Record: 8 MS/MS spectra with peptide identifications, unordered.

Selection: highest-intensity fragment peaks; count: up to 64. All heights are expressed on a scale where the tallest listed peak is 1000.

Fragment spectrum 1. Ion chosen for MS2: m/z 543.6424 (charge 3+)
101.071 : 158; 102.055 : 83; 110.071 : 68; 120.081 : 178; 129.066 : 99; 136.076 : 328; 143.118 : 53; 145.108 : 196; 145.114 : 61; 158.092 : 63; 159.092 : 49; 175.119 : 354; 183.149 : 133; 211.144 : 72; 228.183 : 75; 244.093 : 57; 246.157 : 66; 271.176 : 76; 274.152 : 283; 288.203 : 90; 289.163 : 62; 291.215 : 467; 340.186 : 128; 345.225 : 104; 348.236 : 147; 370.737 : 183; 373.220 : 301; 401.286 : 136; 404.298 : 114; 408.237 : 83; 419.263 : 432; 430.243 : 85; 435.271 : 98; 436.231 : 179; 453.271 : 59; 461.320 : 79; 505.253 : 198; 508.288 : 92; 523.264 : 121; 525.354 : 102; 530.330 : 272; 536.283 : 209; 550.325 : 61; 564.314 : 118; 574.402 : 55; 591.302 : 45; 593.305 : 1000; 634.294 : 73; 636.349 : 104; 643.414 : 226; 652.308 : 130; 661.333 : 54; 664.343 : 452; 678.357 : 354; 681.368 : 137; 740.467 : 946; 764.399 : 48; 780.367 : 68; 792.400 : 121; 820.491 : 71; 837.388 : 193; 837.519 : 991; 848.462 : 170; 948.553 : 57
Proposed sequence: (+144.10)-EVYGAQPPIELLR (prob. 0.99)
Calculated monoisotopic mass: 1627.9055 Da | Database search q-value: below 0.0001
Peak annotations: 593.305 (b4), 837.519 (y7), 740.467 (y6), 664.343 (b5), 419.263 (y7 2+), 175.119 (y1), 136.076 (immonium Y), 373.220 (b2), 274.152 (b1), 530.330 (y4), 643.414 (y5), 536.283 (b3), 145.108 (whole tag), 370.737 (y6 2+), 101.071 (immonium Q), 401.286 (y3), 183.149 (internal PI-CO), 340.186 (internal PIE), 792.400 (b6), 345.225 (a2), 636.349 (a5), 129.066 (internal GA), 508.288 (a3), 288.203 (y2), 102.055 (immonium E), 271.176 (y2-NH3), 211.144 (internal PI), 820.491 (y7-NH3), 246.157 (a1), 158.092 (y1-NH3), 550.325 (internal PPIEL), 453.271 (internal PIEL), 948.553 (y8-NH3)

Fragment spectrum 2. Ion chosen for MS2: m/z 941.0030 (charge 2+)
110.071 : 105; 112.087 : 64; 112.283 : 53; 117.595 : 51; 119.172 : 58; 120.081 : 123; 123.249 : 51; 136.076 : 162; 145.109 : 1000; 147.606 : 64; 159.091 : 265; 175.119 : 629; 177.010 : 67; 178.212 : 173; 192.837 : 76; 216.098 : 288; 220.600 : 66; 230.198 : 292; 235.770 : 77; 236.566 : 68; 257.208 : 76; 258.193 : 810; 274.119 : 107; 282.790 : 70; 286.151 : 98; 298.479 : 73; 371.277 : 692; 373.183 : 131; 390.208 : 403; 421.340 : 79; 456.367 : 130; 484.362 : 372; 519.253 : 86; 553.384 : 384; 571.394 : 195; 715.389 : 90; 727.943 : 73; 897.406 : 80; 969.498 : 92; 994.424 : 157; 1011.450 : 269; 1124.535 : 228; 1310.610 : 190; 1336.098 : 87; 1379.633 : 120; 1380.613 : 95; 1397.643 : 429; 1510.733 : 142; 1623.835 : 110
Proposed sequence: (+144.10)-ILLSWLNTNYESQR (prob. 0.99)
Calculated monoisotopic mass: 1879.9914 Da | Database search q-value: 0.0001
Peak annotations: 145.109 (whole tag), 258.193 (b1), 371.277 (b2), 175.119 (y1), 1397.643 (y11), 390.208 (y3), 553.384 (b4-H2O), 484.362 (b3), 230.198 (a1), 216.098 (internal NT), 1011.450 (y8), 159.091 (immonium W), 1124.535 (y9), 571.394 (b4), 1310.610 (y10), 136.076 (immonium Y), 994.424 (y8-NH3), 1510.733 (y12), 373.183 (y3-NH3), 456.367 (a3), 1379.633 (y11-H2O), 274.119 (internal SW), 286.151 (y2-NH3), 1380.613 (y11-NH3), 519.253 (y4), 897.406 (y7), 112.087 (immonium R-NH3)

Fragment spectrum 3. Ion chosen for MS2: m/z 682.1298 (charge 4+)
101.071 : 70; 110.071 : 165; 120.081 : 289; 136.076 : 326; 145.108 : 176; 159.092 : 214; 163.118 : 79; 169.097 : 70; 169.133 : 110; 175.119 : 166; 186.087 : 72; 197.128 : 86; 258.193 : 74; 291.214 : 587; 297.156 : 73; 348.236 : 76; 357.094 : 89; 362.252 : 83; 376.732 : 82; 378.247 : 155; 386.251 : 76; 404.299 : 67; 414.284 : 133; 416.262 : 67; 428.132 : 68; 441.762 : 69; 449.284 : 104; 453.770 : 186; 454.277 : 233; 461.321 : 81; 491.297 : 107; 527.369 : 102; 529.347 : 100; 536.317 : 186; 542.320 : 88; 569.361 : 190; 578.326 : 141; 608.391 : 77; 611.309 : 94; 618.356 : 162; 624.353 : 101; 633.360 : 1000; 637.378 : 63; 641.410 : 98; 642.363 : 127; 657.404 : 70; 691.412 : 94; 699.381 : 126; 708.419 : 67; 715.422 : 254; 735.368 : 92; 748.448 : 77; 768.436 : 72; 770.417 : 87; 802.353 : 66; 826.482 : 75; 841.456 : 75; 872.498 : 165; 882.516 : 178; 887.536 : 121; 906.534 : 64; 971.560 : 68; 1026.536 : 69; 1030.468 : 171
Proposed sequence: (+144.10)-ISALQSAGVVVSM(+15.99)SPAQLGTTIYK(+144.10) (prob. 0.90)
Calculated monoisotopic mass: 2724.4975 Da | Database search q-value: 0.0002
Peak annotations: 291.214 (y1), 136.076 (immonium Y), 454.277 (y2), 145.108 (whole tag), 872.498 (b8), 618.356 (y10 2+), 529.347 (b4), 826.482 (y6), 258.193 (b1), 297.156 (internal PAQ), 657.404 (b5), 101.071 (immonium Q), 1026.536 (y19-NH3 2+), 971.560 (b9), 416.262 (b3)

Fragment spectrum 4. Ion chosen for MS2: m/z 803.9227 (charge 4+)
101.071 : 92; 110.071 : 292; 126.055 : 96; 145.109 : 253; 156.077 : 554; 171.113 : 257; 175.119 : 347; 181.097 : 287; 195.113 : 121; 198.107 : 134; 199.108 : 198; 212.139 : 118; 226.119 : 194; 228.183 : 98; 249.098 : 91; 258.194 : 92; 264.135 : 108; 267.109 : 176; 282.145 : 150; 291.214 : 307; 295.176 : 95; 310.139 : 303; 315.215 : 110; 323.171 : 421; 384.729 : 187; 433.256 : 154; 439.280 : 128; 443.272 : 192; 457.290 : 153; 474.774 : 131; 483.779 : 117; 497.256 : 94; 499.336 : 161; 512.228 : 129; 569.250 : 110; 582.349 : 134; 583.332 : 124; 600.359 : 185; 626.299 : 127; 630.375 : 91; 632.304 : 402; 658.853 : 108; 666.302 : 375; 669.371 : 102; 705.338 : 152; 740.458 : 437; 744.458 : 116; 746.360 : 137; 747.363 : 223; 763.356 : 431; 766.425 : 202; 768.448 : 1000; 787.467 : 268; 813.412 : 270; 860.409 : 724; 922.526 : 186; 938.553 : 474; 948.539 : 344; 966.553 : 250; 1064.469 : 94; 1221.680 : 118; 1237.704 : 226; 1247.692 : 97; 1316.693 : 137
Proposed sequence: (+144.10)-RPTTPAPTPTTPPQPPDPSK(+144.10)PPPGPMQH (prob. 0.90)
Calculated monoisotopic mass: 3211.6692 Da | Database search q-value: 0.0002
Peak annotations: 768.448 (b6), 860.409 (y8), 156.077 (y1), 938.553 (a8), 740.458 (a6), 763.356 (y7), 323.171 (internal PPQ), 632.304 (internal PPQPPD), 666.302 (y6), 948.539 (b8-H2O), 310.139 (internal PPD), 110.071 (immonium H), 181.097 (internal PT-H2O), 813.412 (y14 2+), 171.113 (internal PT-CO), 145.109 (whole tag), 966.553 (b8), 766.425 (internal PPDPSK(+144.10)), 199.108 (internal PT), 226.119 (internal PQ), 384.729 (b6 2+), 600.359 (b4), 267.109 (y2-NH3), 433.256 (b7 2+), 457.290 (internal PSK(+144.10)), 1316.693 (y11), 582.349 (b4-H2O), 474.774 (b8-H2O 2+), 512.228 (y4), 439.280 (internal PSK(+144.10)-H2O), 583.332 (b4-NH3), 195.113 (internal PP), 483.779 (b8 2+), 569.250 (y5), 658.853 (y11 2+), 669.371 (internal PDPSK(+144.10)), 1247.692 (b11-H2O), 101.071 (immonium Q)

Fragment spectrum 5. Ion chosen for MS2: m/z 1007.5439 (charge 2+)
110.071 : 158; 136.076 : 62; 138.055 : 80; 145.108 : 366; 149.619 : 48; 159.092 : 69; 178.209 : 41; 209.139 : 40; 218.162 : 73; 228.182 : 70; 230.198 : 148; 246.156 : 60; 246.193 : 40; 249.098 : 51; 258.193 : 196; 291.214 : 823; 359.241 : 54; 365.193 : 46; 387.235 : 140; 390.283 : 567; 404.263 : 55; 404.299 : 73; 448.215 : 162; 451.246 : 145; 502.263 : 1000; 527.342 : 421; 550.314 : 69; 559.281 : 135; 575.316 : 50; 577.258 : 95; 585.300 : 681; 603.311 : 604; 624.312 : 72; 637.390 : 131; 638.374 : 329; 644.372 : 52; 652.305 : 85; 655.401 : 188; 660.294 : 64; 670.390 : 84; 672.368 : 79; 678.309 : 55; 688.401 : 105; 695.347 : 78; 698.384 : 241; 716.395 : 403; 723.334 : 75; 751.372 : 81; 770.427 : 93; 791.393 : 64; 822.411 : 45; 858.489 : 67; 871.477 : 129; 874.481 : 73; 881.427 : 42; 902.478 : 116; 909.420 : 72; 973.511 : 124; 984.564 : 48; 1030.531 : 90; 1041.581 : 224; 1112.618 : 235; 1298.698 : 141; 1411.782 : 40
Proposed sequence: (+144.10)-LEDTLWAGLTDQHVK(+144.10) (prob. 0.99)
Calculated monoisotopic mass: 2013.0775 Da | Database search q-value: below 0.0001
Peak annotations: 502.263 (b3), 291.214 (y1), 585.300 (b4-H2O), 603.311 (b4), 390.283 (y2), 527.342 (y3), 716.395 (b5), 145.108 (whole tag), 638.374 (y4-NH3), 698.384 (b5-H2O), 1112.618 (y9), 1041.581 (y8), 258.193 (b1), 655.401 (y4), 110.071 (immonium H), 230.198 (a1), 1298.698 (y10), 387.235 (b2), 637.390 (y4-H2O), 871.477 (y6), 973.511 (b7), 902.478 (b6), 688.401 (a5), 770.427 (y5), 1030.531 (b8), 874.481 (a6), 159.092 (immonium W), 359.241 (a2), 575.316 (a4), 984.564 (y7), 365.193 (internal QHV), 1411.782 (y11)

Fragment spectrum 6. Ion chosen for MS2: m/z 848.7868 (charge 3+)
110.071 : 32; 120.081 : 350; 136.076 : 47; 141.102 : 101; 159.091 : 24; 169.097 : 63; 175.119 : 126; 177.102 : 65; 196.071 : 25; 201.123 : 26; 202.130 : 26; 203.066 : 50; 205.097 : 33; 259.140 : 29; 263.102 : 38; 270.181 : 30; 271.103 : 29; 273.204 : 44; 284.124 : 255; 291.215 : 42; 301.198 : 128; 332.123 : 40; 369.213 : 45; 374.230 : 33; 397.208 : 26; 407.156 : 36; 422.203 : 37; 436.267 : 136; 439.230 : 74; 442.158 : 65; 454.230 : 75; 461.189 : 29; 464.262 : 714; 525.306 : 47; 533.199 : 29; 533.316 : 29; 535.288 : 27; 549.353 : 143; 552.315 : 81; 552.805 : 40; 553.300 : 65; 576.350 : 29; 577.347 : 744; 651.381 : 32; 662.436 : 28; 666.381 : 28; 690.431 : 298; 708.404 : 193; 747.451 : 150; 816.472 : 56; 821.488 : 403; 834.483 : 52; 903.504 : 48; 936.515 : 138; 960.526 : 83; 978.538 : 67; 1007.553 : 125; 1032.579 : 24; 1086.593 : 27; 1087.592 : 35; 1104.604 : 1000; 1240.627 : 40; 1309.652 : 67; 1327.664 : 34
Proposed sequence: (+144.10)-GVYIIGSSGFDSIPADLGVLYTR (prob. 0.99)
Calculated monoisotopic mass: 2543.3393 Da | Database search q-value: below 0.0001
Peak annotations: 1104.604 (y10), 577.347 (b4), 464.262 (b3), 821.488 (y7), 120.081 (immonium F), 690.431 (b5), 284.124 (internal PAD), 708.404 (y6), 747.451 (b6), 549.353 (a4), 936.515 (y8), 436.267 (a3), 301.198 (b2), 175.119 (y1), 1007.553 (y9), 141.102 (internal PA-CO), 960.526 (b9-H2O), 552.315 (y4), 454.230 (internal PADLG), 439.230 (y3), 1309.652 (b12-H2O), 978.538 (b9), 553.300 (internal PADLGV), 177.102 (internal GF-CO), 169.097 (internal PA), 816.472 (b7-H2O), 834.483 (b7), 203.066 (internal DS), 903.504 (b8-H2O), 136.076 (immonium Y), 369.213 (internal SIPA), 273.204 (a2), 1240.627 (b11), 552.805 (y10 2+), 263.102 (internal FD), 422.203 (y3-NH3), 407.156 (internal SGFD), 1087.592 (y10-H2O M+1), 1327.664 (b12), 205.097 (internal GF), 651.381 (y5), 270.181 (internal LGV), 259.140 (y2-NH3), 662.436 (a5), 1086.593 (y10-H2O), 535.288 (y4-NH3), 397.208 (internal IPAD), 202.130 (b1), 201.123 (internal SI)

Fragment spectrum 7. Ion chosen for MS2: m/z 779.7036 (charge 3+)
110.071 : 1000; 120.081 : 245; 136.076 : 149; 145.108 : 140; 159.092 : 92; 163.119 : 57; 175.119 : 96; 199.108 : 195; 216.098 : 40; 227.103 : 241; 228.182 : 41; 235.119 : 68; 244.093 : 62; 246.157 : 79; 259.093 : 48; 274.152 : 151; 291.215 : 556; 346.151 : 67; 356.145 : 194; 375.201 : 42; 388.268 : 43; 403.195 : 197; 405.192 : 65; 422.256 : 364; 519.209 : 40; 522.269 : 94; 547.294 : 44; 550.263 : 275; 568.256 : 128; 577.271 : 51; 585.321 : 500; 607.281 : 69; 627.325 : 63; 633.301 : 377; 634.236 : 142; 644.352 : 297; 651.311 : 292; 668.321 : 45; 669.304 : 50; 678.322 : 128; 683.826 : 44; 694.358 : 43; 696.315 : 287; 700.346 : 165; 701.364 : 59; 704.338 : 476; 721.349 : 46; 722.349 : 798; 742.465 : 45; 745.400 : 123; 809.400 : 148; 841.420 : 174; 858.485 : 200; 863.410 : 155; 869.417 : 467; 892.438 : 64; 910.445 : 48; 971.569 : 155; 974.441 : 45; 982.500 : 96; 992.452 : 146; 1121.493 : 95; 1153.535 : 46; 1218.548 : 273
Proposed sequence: (+144.10)-EEFTAFLHPEEYDYMK(+144.10) (prob. 0.99)
Calculated monoisotopic mass: 2336.0915 Da | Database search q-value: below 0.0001
Peak annotations: 110.071 (immonium H), 722.349 (b5), 291.215 (y1), 585.321 (y3), 704.338 (b5-H2O), 869.417 (b6), 633.301 (b4-H2O), 422.256 (y2), 651.311 (b4), 550.263 (b3), 1218.548 (y8), 120.081 (immonium F), 227.103 (internal PE), 403.195 (b2), 199.108 (internal PE-CO), 356.145 (internal PEE), 841.420 (a6), 700.346 (y4), 863.410 (y5), 274.152 (b1), 136.076 (immonium Y), 992.452 (y6), 634.236 (internal PEEYD), 145.108 (whole tag), 982.500 (b7), 1121.493 (y7), 522.269 (a3), 246.157 (a1), 235.119 (internal HP), 669.304 (y9-H2O 2+), 259.093 (internal EE), 974.441 (y6-H2O), 694.358 (a5), 375.201 (a2), 519.209 (internal PEEY)

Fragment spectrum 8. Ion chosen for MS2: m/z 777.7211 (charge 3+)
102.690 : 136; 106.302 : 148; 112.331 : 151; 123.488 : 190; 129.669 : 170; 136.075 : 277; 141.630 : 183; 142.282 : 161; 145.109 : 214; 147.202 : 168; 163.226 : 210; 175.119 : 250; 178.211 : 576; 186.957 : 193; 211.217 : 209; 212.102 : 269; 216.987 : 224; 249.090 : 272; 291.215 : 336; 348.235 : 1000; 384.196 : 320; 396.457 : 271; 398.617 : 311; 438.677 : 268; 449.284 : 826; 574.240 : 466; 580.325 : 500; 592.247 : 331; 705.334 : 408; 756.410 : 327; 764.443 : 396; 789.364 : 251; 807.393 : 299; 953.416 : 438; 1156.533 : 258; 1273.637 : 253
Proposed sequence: (+144.10)-ADC(+57.02)TITM(+15.99)ADSDLLALMTGK(+144.10) (prob. 0.90)
Calculated monoisotopic mass: 2330.1411 Da | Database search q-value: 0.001
Peak annotations: 348.235 (y2), 449.284 (y3), 580.325 (y4), 574.240 (b4-H2O), 953.416 (b7), 705.334 (b5), 764.443 (y6), 291.215 (y1), 592.247 (b4), 249.090 (internal TM(+15.99)), 145.109 (whole tag)

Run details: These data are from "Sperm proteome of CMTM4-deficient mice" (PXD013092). Taxonomy: Mus musculus. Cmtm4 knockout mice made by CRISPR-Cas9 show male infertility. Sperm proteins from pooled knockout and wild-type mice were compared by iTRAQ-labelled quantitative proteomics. Sample details: material: sperm; itraq mix: Cmtm4 knockout and wild type. The sample was digested using trypsin. Instrument = Q Exactive.